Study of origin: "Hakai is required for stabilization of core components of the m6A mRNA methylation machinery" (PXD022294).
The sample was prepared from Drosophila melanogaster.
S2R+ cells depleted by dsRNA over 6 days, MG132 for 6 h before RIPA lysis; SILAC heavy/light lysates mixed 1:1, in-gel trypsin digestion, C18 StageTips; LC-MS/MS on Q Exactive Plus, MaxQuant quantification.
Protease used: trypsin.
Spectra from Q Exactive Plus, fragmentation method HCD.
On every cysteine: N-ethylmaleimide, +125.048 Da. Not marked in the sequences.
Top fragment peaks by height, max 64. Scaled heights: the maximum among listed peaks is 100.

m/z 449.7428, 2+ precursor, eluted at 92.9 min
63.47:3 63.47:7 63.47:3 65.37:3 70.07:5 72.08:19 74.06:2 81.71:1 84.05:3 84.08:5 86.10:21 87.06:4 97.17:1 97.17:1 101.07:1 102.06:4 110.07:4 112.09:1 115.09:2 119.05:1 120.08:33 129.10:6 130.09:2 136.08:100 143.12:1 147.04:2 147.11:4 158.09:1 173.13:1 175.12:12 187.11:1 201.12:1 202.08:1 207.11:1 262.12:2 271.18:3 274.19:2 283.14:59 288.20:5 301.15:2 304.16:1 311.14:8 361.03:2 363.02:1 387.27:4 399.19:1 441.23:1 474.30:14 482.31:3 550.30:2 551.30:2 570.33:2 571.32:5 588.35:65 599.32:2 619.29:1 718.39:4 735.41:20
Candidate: YFNSVIR
Confidence: firm, 99%
Lower-ranked matches: n/a
Modified residues: none
Chemical formula: C42H63N11O11
Bond coverage: 6 of 6
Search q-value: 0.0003
Protein match: 3-dehydrosphinganine reductase (Kdsr, Q9VBU5)
Protein's organism: Drosophila melanogaster
Precursor neutral mass: 897.471 Da
Residues whose order the peaks leave open: none
Fragment matches:
72.08	V immonium
86.10	L/I immonium
87.06	N immonium
112.09	R-17 immonium
120.08	F immonium
136.08	Y immonium
158.09	y1-17
175.12	y1
187.11	int. SV
202.08	int. NS
262.12	int. FN
271.18	y2-17
283.14	a2
288.20	y2
301.15	int. NSV
311.14	b2
387.27	y3
441.23	precursor-17^2
474.30	y4
570.33	y5-18
571.32	y5-17
588.35	y5
718.39	y6-17
735.41	y6